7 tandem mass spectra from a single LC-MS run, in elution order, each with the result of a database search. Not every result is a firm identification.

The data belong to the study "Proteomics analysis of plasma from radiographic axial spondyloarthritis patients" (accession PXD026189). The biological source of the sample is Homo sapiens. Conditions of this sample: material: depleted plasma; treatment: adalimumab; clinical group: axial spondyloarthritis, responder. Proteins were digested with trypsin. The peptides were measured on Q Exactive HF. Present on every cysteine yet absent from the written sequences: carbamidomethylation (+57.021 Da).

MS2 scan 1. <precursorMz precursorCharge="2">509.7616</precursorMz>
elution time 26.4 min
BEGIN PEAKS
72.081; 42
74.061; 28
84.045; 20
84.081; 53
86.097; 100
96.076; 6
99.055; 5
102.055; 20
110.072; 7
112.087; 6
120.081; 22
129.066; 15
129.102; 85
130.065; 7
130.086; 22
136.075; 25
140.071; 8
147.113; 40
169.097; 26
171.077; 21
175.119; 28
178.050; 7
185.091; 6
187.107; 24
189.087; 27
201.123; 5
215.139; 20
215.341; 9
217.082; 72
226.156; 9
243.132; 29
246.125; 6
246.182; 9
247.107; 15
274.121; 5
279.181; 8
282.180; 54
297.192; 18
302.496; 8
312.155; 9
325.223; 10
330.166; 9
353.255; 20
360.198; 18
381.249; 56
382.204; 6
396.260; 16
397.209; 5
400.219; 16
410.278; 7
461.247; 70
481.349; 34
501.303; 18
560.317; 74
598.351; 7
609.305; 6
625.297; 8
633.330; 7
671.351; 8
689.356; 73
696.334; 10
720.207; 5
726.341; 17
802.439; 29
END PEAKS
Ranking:
1. TDLEVTANR (near certain)
Molecular formula: C41H71N13O17
Backbone bonds with an ion: 6 of 8
Precursor neutral mass: 1017.509 Da
Annotated peaks: imm V at 72.081, a1 at 74.061, imm E-H2O at 84.045, imm L/I at 86.097, imm E at 102.055, imm R-NH3 at 112.087, y1 at 175.119, a2 at 189.087, int. VT at 201.123, int. LE-CO at 215.139, b2 at 217.082, int. LE at 243.132, b3-H2O at 312.155, b3 at 330.166, y3 at 360.198, y4 at 461.247, y5 at 560.317, y6-H2O at 671.351, y6 at 689.356, y7 at 802.439

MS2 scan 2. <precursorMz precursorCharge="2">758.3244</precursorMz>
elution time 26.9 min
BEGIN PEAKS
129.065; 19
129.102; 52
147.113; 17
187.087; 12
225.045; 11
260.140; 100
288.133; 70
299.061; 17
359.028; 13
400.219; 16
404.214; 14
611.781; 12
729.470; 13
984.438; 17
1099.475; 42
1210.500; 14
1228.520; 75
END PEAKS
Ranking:
1. WTEWFDEDYPK (very likely)
Molecular formula: C73H90N14O22
Backbone bonds with an ion: 3 of 10
Precursor neutral mass: 1514.634 Da
Annotated peaks: y1-H2O at 129.102, y1 at 147.113, a2 at 260.140, b2 at 288.133, y8 at 1099.475, y9-H2O at 1210.500, y9 at 1228.520

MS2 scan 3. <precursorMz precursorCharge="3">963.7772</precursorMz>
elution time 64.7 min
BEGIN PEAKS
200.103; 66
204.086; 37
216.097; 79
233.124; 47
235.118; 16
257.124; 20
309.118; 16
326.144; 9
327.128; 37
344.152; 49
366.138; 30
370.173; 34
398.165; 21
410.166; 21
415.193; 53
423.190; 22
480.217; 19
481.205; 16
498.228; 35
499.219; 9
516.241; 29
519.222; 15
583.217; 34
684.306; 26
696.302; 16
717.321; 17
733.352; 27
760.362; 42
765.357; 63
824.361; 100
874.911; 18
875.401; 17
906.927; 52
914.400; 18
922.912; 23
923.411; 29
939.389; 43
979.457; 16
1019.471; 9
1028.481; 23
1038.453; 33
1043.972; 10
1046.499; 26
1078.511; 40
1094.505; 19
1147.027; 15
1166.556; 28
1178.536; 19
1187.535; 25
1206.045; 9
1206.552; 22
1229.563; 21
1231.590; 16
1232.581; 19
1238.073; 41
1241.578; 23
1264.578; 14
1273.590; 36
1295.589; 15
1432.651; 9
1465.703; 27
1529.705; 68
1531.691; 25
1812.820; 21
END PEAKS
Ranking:
1. AQSAACM[Oxidation]EISLPVTTEENRENSYNR with an M+3 precursor (toss-up)
Precursor neutral mass: 2888.310 Da (M+3 peak)
Annotated peaks: b2 at 200.103, b9-CH4SO at 914.400, b19-H2O++ at 1043.972, b11 at 1178.536, y20++ at 1229.563

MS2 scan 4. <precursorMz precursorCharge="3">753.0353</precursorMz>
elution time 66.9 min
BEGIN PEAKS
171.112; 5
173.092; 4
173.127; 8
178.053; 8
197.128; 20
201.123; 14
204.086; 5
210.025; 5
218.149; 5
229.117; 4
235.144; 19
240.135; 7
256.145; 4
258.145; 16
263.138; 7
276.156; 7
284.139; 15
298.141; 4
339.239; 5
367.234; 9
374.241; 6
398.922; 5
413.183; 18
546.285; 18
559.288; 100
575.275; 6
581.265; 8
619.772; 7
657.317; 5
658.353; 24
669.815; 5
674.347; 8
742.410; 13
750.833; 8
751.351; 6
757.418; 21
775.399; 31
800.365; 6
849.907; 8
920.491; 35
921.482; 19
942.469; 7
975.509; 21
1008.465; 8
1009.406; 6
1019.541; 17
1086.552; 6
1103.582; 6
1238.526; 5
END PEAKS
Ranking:
1. KLGQSLDCNAEVYVVPWEK plus a sodium ion in place of a proton (+21.982 Da), site not determined (toss-up)
Precursor neutral mass: 2256.084 Da
Annotated peaks: int. LG at 171.112, int. SL-CO at 173.127, int. VP at 197.128, int. SL at 201.123, int. LD at 229.117, int. VY-CO at 235.144, int. PW-CO at 256.145, y2-H2O at 258.145, int. VY at 263.138, y2 at 276.156, int. PW at 284.139, int. PWE at 413.183, y4 at 559.288, b11++ at 619.772, y5 at 658.353, y11-NH3++ at 669.815, b7 at 742.410, b13++ at 750.833, y6 at 757.418, b14++ at 800.365, b15++ at 849.907, y7 at 920.491, y17++ at 1008.465, y8 at 1019.541, b11 at 1238.526

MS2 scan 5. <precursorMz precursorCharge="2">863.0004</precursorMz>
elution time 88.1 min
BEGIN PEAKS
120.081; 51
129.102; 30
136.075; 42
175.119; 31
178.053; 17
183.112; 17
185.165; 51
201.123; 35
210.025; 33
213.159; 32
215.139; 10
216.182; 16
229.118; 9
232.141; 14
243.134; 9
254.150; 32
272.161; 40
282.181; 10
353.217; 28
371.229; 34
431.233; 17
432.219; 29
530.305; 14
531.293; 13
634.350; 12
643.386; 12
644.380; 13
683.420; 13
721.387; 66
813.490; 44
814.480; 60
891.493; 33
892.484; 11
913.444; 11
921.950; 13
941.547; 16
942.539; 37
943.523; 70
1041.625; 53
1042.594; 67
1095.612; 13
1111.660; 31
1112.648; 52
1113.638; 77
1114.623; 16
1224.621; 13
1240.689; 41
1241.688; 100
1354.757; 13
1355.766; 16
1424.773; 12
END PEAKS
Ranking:
1. VLSALQAVQ[Deamidated]GLLVAQ[Deamidated]GR (very likely)
2. VLSALQ[Deamidated]AVQGLLVAQ[Deamidated]GR (long shot)
Molecular formula: C76H133N21O24
Backbone bonds with an ion: 12 of 16
Precursor neutral mass: 1723.986 Da
Annotated peaks, taking the likeliest candidate: y1 at 175.119, int. LS-H2O at 183.112, a2 at 185.165, int. LS at 201.123, b2 at 213.159, int. VQ[Deamidated] at 229.118, y2 at 232.141, int. LSA-H2O at 254.150, int. LSA at 272.161, b3-H2O at 282.181, b4-H2O at 353.217, b4 at 371.229, y4 at 432.219, y5 at 531.293, y6 at 644.380, b7 at 683.420, y8 at 814.480, y9 at 943.523, y10 at 1042.594, y11 at 1113.638, y12 at 1241.688, y13 at 1354.757, y13 13C at 1355.766

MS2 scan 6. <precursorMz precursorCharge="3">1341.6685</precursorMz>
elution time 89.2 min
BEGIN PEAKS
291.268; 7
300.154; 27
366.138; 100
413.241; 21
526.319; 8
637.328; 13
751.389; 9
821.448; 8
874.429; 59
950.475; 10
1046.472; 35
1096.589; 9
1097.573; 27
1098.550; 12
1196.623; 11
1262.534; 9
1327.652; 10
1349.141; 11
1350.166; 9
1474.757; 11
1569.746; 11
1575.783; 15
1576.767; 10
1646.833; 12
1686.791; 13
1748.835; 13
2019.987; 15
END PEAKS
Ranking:
1. GIEILN[Deamidated]QVQESLPELSNHASILIM[Oxidation]LTDGDPTEGVTDR with an M+1 precursor (likely)
2. GIEILNQ[Deamidated]VQESLPELSNHASILIM[Oxidation]LTDGDPTEGVTDR with an M+1 precursor (long shot)
Precursor neutral mass: 4021.984 Da (M+1 peak)
Annotated peaks, taking the likeliest candidate: b3 at 300.154, b4 at 413.241, b5 at 526.319, b7-H2O at 751.389, y8 at 874.429, y10 at 1046.472, y12 at 1262.534, y25++ at 1349.141, b15-H2O at 1646.833, y16 at 1748.835, y19 at 2019.987

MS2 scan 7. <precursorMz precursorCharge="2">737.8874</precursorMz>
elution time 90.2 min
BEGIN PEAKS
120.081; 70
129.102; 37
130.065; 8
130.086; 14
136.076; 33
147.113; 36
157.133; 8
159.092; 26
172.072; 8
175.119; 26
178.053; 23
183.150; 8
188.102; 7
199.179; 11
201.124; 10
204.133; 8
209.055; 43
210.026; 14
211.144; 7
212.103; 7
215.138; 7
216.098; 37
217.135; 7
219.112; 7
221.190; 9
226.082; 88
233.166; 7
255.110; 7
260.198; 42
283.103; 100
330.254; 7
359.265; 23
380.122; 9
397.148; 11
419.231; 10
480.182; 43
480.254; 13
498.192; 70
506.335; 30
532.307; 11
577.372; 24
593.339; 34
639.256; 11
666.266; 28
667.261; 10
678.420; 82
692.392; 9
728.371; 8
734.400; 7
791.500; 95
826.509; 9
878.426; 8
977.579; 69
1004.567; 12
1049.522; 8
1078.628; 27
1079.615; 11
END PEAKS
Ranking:
1. N[Ammonia-loss]QGNTWLTAFVLK (toss-up)
2. NQ[Ammonia-loss]GNTWLTAFVLK (long shot)
Precursor neutral mass: 1473.760 Da
Annotated peaks, taking the likeliest candidate: imm F at 120.081, y1-H2O at 129.102, y1-NH3 at 130.086, y1 at 147.113, imm W at 159.092, int. GN at 172.072, int. NT-CO at 188.102, b2-NH3 at 209.055, int. LT at 215.138, int. NT at 216.098, int. AF at 219.112, b2 at 226.082, a3 at 255.110, y2 at 260.198, b3 at 283.103, y3 at 359.265, b4-NH3 at 380.122, b4 at 397.148, int. TAFV at 419.231, b5-H2O at 480.182, b5 at 498.192, y4 at 506.335, y5 at 577.372, b6-H2O at 666.266, y6 at 678.420, y7 at 791.500, y8 at 977.579, y9 at 1078.628